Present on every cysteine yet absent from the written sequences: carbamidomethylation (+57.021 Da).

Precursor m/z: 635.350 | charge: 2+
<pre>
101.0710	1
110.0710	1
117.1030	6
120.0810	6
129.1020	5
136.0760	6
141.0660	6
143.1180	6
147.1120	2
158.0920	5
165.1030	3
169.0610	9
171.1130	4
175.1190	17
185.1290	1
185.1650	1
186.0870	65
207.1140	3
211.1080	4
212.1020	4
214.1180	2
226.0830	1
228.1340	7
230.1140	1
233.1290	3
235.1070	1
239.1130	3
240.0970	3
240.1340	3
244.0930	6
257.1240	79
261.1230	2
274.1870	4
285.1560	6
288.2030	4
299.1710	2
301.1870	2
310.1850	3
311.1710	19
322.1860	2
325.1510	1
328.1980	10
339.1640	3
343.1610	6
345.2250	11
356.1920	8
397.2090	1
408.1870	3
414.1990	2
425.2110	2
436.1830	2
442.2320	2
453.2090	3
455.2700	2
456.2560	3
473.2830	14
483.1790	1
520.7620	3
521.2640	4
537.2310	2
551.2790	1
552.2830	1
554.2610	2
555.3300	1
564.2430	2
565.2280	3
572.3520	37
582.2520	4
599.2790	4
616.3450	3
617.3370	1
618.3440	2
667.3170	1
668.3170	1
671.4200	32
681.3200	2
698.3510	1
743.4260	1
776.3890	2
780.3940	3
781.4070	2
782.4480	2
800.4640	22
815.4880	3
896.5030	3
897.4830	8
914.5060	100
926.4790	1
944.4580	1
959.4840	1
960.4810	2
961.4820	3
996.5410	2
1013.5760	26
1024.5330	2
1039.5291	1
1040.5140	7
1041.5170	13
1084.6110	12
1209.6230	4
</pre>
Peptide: ANAVNEVVQAVR
Match confidence: 99%
Mods: none
Intensity explained: 77%
Organism: Burkholderia thailandensis
Neutral mass: 1268.685 Da
Order taken from the database: A1-N2
Fragment annotation: 914.51 [y8], 257.12 [b3], 186.09 [b2], 572.35 [y5], 671.42 [y6], 1013.58 [y9], 800.46 [y7], 175.12 [y1], 473.28 [y4], 1084.61 [y10], 345.23 [y3], 328.20 [y3-NH3], 169.06 [b2-NH3], 897.48 [y8-NH3], 356.19 [b4], 228.13 [VQ internal], 244.09 [NE internal], 343.16 [VNE internal], 143.12 [AV-CO internal], 285.16 [NAV internal], 158.09 [a2], 582.25 [b6-NH3], 274.19 [y2], 171.11 [AV internal], 599.28 [b6], 339.16 [b4-NH3], 239.11 [b3-H2O], 453.21 [b5-NH3], 240.10 [b3-NH3], 456.26 [y4-NH3], 780.39 [b8-NH3], 896.50 [y8-H2O], 996.54 [y9-NH3], 214.12 [VN internal], 299.17 [VQA internal], 442.23 [VNEV internal], 681.32 [b7-NH3], 455.27 [y4-H2O], 782.45 [y7-H2O], 414.20 [AVNE internal], 101.07 [Imm-Q], 698.35 [b7], 226.08 [NE-H2O internal], 555.33 [y5-NH3], 325.15 [VNE-H2O internal]

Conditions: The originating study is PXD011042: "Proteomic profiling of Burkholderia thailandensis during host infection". Species in the dataset: Homo sapiens and Burkholderia thailandensis. Sample details: extract: total lysate (input); fraction: gel band 9. The protease here was trypsin. Which instrument? Q Exactive.